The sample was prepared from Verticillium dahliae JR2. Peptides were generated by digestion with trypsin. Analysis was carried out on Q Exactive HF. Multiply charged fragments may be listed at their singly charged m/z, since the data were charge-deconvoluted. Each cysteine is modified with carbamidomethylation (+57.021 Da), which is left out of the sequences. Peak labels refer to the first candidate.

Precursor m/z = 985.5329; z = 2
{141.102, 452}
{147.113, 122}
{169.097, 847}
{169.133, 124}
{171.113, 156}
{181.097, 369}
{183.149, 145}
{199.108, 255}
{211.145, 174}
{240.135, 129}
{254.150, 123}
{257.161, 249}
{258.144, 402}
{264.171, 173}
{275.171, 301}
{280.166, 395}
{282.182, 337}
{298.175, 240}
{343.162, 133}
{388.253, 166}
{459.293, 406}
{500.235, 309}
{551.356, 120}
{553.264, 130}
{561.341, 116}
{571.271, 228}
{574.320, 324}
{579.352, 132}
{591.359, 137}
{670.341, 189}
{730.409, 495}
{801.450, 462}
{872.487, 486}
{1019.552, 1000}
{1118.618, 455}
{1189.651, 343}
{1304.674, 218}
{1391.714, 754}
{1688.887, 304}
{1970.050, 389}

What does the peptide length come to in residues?
Residue count: 20.

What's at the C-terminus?
Lysine, K.

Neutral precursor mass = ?
1969.051 Da, the result of (m/z minus 1.00728) times 2.

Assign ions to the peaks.
147.113: y1
275.171: y2
388.253: y3
459.293: y4
574.320: y5
730.409: y7
801.450: y8
872.487: y9
1019.552: y10
1118.618: y11
1189.651: y12
1304.674: y13
1391.714: y14
1688.887: y17
169.097: b2
282.182: b3
579.352: b6
257.161: y2-18
258.144: y2-17
264.171: b3-18
561.341: b6-18
141.102: a2
551.356: a6
1970.050: precursor
171.113: internal AV
181.097: internal PT-18
183.149: internal PL-28
199.108: internal PT
211.145: internal PL
280.166: internal PTV-18
298.175: internal PTV
343.162: internal AGVD
500.235: internal PTVSD
571.271: internal PTVSDA

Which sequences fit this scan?
APLPTVSDAVFAAGVDAIQK - 99%